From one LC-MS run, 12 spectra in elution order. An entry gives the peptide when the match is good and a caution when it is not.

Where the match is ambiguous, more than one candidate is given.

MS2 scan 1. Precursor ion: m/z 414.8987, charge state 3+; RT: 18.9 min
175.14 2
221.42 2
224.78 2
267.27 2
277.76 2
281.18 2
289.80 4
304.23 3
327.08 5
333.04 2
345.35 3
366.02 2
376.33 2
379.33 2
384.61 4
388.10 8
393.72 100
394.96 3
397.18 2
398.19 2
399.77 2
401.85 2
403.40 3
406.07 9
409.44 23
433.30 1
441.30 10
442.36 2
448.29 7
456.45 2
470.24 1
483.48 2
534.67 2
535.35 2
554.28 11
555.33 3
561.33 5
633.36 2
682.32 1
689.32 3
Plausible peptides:
  [+229.1629]-AM[+15.9949]LQLHER, 0.99
Interpreted peaks:
| m/z | ion |
|---|---|
| 554.28 | y4 |
| 441.30 | y3 |
| 448.29 | b2 |
| 561.33 | b3 |
| 689.32 | b4 |
| 555.33 | y4 iso1 |
| 345.35 | b4²⁺ |
| 304.23 | y2 |
| 401.85 | b5²⁺ |
| 277.76 | y4²⁺ |
| 442.36 | y3 iso1 |

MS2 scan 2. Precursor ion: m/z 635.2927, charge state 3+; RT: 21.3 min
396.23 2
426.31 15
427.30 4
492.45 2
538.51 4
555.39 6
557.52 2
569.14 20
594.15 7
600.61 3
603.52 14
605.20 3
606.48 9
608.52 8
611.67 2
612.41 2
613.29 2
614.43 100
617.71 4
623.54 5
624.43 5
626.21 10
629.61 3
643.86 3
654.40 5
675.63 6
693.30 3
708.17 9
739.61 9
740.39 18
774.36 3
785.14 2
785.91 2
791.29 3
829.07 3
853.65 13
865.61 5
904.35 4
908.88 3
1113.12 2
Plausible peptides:
  [+229.1629]-DFM[+15.9949]GC[+57.0215]QEHVEPGPR, 0.99
Interpreted peaks:
| m/z | ion |
|---|---|
| 426.31 | y4 |
| 626.21 | b8²⁺ |
| 739.61 | b10²⁺ |
| 675.63 | b9²⁺ |
| 555.39 | y5 |
| 865.61 | b13²⁺ |
| 654.40 | y6 |
| 427.30 | y4 iso1 |
| 557.52 | b7²⁺ |
| 396.23 | y7²⁺ |
| 492.45 | b2 |

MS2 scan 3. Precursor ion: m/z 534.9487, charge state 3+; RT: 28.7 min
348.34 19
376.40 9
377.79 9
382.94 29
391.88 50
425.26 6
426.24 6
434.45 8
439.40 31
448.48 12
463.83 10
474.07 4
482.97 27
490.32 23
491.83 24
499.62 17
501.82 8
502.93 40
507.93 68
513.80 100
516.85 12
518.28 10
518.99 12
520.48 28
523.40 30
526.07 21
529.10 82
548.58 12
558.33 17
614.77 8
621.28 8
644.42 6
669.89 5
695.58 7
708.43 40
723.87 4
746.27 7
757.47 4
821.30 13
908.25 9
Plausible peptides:
  [+229.1629]-SIQHSISMPAM[+15.9949]R, 0.85
  [+229.1629]-SIQHSISM[+15.9949]PAMR, 0.15
The peaks do not settle the modification site.
Interpreted peaks (first sequence):
| m/z | ion |
|---|---|
| 529.10 | precursor-H2O³⁺ |
| 391.88 | b5²⁺ or y10³⁺ |
| 708.43 | y6 |
| 439.40 | b6-H2O²⁺ |
| 523.40 | y9²⁺ |
| 482.97 | b7-H2O²⁺ |
| 491.83 | b7²⁺ |
| 490.32 | y4 |
| 348.34 | b4²⁺ |
| 558.33 | b3 |
| 821.30 | y7 |
| 448.48 | b6²⁺ |
| 621.28 | y5 |
| 695.58 | b4 |

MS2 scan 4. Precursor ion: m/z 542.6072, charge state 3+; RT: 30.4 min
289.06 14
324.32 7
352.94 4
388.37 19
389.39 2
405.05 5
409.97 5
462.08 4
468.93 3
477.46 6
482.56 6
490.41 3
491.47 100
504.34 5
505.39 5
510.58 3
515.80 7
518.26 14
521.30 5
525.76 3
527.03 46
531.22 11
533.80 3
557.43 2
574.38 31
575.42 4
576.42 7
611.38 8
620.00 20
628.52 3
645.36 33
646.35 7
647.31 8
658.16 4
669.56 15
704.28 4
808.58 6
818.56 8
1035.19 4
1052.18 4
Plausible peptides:
  [+229.1629]-GM[+15.9949]AAAGNYAWVNR, 0.99
Interpreted peaks:
| m/z | ion |
|---|---|
| 491.47 | b8²⁺ |
| 527.03 | b9²⁺ |
| 645.36 | y5 |
| 574.38 | y4 |
| 620.00 | b10²⁺ |
| 388.37 | y3 |
| 669.56 | b11²⁺ |
| 289.06 | b4²⁺ |
| 818.56 | b7 |
| 647.31 | b5 |
| 576.42 | b4 |
| 646.35 | y5 iso1 |
| 808.58 | y6 |
| 477.46 | a3 |
| 409.97 | b7²⁺ |
| 505.39 | b3 |
| 405.05 | y6²⁺ |
| 352.94 | b6²⁺ |
| 575.42 | y4 iso1 |
| 462.08 | y7²⁺ |
| 490.41 | y8²⁺ |
| 628.52 | y5-NH3 |
| 389.39 | y3 iso1 |
| 557.43 | y4-NH3 |

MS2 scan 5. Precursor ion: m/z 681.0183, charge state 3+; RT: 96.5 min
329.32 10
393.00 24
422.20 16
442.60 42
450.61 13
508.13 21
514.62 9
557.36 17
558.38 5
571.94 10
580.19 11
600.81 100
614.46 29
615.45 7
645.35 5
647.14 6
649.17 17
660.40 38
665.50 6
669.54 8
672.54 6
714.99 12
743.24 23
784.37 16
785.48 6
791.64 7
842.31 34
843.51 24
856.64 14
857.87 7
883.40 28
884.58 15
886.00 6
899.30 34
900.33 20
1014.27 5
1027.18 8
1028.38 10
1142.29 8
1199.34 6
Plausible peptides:
  [+229.1629]-AGGAQLGVMQGPMGPMGPR, 0.90
Interpreted peaks:
| m/z | ion |
|---|---|
| 600.81 | b11²⁺ |
| 442.60 | b8²⁺ |
| 899.30 | y9 |
| 842.31 | y8 |
| 614.46 | b5 or y6 |
| 883.40 | b8 |
| 393.00 | b7²⁺ |
| 743.24 | b14²⁺ |
| 508.13 | b9²⁺ |
| 900.33 | y9 iso1 |
| 557.36 | y5 |
| 649.17 | b12²⁺ |
| 784.37 | b7 |
| 884.58 | b8 iso1 |
| 450.61 | y9²⁺ |
| 580.19 | y11²⁺ |
| 329.32 | y3 |
| 571.94 | b10²⁺ |
| 514.62 | y10²⁺ |
| 791.64 | b15²⁺ |
| 785.48 | b7 iso1 |
| 558.38 | y5 iso1 |

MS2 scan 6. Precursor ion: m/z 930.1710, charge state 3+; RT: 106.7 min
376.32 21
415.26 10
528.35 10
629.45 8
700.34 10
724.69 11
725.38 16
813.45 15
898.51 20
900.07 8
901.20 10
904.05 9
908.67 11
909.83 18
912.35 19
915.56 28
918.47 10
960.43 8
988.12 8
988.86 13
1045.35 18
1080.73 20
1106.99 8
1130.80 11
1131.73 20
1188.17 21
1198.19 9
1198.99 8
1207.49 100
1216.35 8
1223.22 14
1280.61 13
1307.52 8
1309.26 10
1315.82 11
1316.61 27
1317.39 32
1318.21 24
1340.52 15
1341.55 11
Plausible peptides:
  [+229.1629]-NALTALFTSSGRPPSQPNTQDK[+229.1629], 0.90
Interpreted peaks:
| m/z | ion |
|---|---|
| 1207.49 | b21²⁺ |
| 376.32 | y1 |
| 1080.73 | y18²⁺ |
| 1045.35 | y17²⁺ |
| 725.38 | b12²⁺ |
| 1340.52 | y10 |
| 813.45 | b6 |
| 1223.22 | y21²⁺ |
| 988.86 | y16²⁺ |
| 1341.55 | y10 iso1 |
| 700.34 | b5 |
| 528.35 | b3 |
| 415.26 | b2 |
| 1198.19 | b21-H2O²⁺ |
| 629.45 | b4 |
| 960.43 | b7 |

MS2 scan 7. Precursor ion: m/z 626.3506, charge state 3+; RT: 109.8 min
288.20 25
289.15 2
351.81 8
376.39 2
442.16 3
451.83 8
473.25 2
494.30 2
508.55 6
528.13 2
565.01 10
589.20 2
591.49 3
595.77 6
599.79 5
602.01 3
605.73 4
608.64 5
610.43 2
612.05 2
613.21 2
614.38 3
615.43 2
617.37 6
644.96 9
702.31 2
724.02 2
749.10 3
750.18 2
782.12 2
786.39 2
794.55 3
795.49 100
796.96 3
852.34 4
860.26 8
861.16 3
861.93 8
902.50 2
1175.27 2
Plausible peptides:
  [+229.1629]-K[+229.1629]DAELLC[+57.0215]WDLR, 0.99
Interpreted peaks:
| m/z | ion |
|---|---|
| 795.49 | b9²⁺ |
| 288.20 | y2 |
| 565.01 | b6²⁺ |
| 644.96 | b7²⁺ |
| 351.81 | b2²⁺ |
| 451.83 | b4²⁺ |
| 749.10 | y5 |
| 1175.27 | y9 |
| 702.31 | b2 |
| 750.18 | y5 iso1 |

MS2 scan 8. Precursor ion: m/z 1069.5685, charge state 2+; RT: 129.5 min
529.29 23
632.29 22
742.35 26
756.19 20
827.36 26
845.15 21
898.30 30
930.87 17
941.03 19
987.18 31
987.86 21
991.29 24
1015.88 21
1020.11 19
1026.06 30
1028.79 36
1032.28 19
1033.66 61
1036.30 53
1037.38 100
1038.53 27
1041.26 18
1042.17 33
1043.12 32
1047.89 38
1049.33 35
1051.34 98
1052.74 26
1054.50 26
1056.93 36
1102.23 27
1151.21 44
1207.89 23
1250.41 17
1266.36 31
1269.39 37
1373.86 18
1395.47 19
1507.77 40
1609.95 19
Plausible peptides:
  [+229.1629]-ALDTLEDDMTISVEK[+229.1629], 0.90
Interpreted peaks:
| m/z | ion |
|---|---|
| 1036.30 | y7 |
| 1151.21 | y8 |
| 987.18 | b7 |
| 1266.36 | y9 |
| 1102.23 | b8 |
| 529.29 | b3 |
| 1395.47 | y10 |

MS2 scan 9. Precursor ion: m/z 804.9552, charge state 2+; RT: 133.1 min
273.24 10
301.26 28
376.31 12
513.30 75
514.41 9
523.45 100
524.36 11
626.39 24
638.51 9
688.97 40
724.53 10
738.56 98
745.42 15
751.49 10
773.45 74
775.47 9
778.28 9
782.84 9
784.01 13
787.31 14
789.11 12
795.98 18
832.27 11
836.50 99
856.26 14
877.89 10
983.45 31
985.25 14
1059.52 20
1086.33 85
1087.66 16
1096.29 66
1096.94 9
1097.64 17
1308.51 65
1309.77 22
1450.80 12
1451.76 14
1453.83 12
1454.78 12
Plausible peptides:
  [+229.1629]-APDLFPTDFK[+229.1629], 0.99
Interpreted peaks:
| m/z | ion |
|---|---|
| 523.45 | y2 |
| 836.50 | y5 |
| 1086.33 | b8 |
| 513.30 | b3 |
| 773.45 | b5 |
| 1096.29 | y7 |
| 1308.51 | y9 |
| 983.45 | y6 |
| 301.26 | b1 |
| 626.39 | b4 |
| 795.98 | precursor-H2O²⁺ |
| 745.42 | a5 |
| 376.31 | y1 |
| 524.36 | y2 iso1 |
| 273.24 | a1 |
| 638.51 | y3 |
| 514.41 | b3 iso1 |

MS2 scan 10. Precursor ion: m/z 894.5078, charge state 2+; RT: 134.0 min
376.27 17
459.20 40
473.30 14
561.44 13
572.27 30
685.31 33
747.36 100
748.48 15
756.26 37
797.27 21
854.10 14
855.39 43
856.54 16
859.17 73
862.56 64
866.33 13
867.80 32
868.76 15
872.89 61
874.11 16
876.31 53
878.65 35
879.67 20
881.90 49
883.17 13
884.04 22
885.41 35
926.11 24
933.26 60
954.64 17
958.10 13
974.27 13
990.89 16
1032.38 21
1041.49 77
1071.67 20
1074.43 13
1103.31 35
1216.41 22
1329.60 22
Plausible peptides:
  [+229.1629]-NDILAVADWGQK[+229.1629], 0.99
Interpreted peaks:
| m/z | ion |
|---|---|
| 747.36 | y4 |
| 1041.49 | b8 |
| 862.56 | y5 |
| 933.26 | y6 |
| 855.39 | b6 |
| 459.20 | b2 |
| 756.26 | b5 |
| 1103.31 | y8 |
| 885.41 | precursor-H2O²⁺ |
| 685.31 | b4 |
| 572.27 | b3 |
| 1216.41 | y9 |
| 1329.60 | y10 |
| 1032.38 | y7 |
| 376.27 | y1 |
| 856.54 | b6 iso1 |
| 748.48 | y4 iso1 |
| 561.44 | y3 |

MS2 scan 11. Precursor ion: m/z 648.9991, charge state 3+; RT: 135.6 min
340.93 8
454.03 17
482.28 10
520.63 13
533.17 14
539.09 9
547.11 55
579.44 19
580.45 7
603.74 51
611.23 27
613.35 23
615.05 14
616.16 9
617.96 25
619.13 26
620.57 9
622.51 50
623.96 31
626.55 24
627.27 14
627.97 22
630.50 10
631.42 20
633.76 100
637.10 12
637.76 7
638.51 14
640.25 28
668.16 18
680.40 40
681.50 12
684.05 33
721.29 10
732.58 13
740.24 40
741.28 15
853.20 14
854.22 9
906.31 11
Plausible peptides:
  [+229.1629]-HIVTPEWLEEC[+57.0215]FR, 0.99
Interpreted peaks:
| m/z | ion |
|---|---|
| 633.76 | y9²⁺ |
| 547.11 | b7²⁺ |
| 603.74 | b8²⁺ |
| 680.40 | b4 |
| 740.24 | y5 |
| 684.05 | y10²⁺ |
| 611.23 | y4 |
| 579.44 | b3 |
| 668.16 | b9²⁺ |
| 454.03 | b6²⁺ |
| 741.28 | y5 iso1 |
| 732.58 | b10²⁺ |
| 681.50 | b4 iso1 |
| 482.28 | y3 |
| 340.93 | b4²⁺ |
| 580.45 | b3 iso1 |

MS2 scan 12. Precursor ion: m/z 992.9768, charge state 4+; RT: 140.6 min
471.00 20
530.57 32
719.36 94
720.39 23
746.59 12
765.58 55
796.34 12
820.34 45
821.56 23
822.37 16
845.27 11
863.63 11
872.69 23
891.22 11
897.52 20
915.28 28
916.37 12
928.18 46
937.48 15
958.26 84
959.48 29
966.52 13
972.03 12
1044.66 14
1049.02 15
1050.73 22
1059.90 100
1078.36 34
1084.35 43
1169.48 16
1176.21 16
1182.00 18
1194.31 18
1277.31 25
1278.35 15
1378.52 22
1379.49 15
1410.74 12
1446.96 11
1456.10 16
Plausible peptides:
  [+229.1629]-SPAGTTTLTPSSQALTETPTSSDWQSTDATPTLTNSS, 0.60
Interpreted peaks:
| m/z | ion |
|---|---|
| 719.36 | y7 |
| 958.26 | b8 |
| 765.58 | b14²⁺ |
| 820.34 | y8 |
| 530.57 | b9²⁺ |
| 720.39 | y7 iso1 |
| 1194.31 | y12 |
| 891.22 | y9 |
| 845.27 | b7 |

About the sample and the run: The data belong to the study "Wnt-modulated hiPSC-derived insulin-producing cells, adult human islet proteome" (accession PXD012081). The origin of the sample is Homo sapiens. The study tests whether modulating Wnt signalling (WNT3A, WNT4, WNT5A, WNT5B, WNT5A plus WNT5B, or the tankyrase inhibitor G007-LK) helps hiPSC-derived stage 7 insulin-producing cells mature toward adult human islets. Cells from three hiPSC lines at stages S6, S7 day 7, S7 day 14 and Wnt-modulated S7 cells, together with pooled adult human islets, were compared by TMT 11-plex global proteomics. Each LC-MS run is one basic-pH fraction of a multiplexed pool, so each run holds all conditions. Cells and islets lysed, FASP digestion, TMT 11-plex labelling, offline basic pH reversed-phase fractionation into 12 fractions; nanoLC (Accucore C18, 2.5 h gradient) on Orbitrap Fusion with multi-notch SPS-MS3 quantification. Proteolytic enzyme: trypsin. Instrument = Orbitrap Fusion; fragmentation = CID. MS2 resolution: low (0.5 m/z tolerance).